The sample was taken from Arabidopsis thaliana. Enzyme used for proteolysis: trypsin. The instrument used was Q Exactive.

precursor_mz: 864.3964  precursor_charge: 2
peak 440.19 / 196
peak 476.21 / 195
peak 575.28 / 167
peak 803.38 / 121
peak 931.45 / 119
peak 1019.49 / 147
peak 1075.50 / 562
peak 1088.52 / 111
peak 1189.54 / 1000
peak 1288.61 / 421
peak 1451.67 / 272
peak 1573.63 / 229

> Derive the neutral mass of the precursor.
By the relation M = (m/z − 1.00728) × 2, M is 1726.778 Da.

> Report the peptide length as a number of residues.
15 residues long.

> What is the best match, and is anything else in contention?
- FEYVNGSQEVVGDER [very high, 99%]

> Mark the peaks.
m/z 476.21: y4
m/z 575.28: y5
m/z 803.38: y7
m/z 931.45: y8
m/z 1075.50: y10
m/z 1189.54: y11
m/z 1288.61: y12
m/z 1451.67: y13

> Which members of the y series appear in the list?
y4, y5, y7, y8, y10, y11, y12 and y13.

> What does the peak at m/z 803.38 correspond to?
m/z: 803.38 | Ion: y7 | Description: the last 7 residues (EVVGDER), charge 1+